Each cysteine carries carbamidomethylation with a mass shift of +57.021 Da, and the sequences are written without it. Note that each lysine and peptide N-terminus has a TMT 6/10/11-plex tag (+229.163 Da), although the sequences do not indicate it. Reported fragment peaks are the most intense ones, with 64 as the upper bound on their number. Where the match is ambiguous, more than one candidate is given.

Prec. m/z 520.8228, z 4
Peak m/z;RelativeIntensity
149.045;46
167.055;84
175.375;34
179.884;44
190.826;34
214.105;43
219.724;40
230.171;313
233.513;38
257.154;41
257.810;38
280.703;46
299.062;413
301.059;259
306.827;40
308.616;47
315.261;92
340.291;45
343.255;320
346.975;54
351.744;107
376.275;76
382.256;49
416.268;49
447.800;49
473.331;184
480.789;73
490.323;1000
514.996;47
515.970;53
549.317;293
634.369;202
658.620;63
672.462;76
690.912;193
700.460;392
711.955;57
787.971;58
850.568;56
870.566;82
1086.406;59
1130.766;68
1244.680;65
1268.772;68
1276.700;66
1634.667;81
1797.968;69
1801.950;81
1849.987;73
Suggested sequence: IFPLLGLHEEGLRK
Confidence in the match: very high, 99%
Elemental formula: C92[13C]8H164N22[15N]2O23; Share of listed intensity explained: 56%; Bond coverage: 10 of 13; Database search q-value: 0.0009; Taxon: Homo sapiens; Observed mass: 2079.262 Da; Stretches of unproven order: P3-L4, G11-R13
Fragment annotation: 376.275 y1; 351.744 y4^2+; 416.268 y5^2+; 480.789 y6^2+; 549.317 y7^2+; 634.369 y9^2+; 690.912 y10^2+; 343.255 b1; 490.323 b2; 700.460 b4; 870.566 b6; 315.261 a1; 672.462 a4; 230.171 intact tag

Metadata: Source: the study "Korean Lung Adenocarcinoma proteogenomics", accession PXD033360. Sampled organism(s): Homo sapiens. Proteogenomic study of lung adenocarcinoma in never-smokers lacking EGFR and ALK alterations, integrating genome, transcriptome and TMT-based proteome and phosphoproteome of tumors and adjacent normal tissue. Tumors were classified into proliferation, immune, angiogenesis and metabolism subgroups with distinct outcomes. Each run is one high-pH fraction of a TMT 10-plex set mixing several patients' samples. The sample: material: lung tissue; clinical group: never-smoker lung adenocarcinoma without EGFR or ALK alteration; extract: tryptic peptides, high-pH reversed-phase fraction, global proteome; fraction: 6. Proteins were digested with trypsin. MS/MS on Q Exactive, fragmentation by HCD.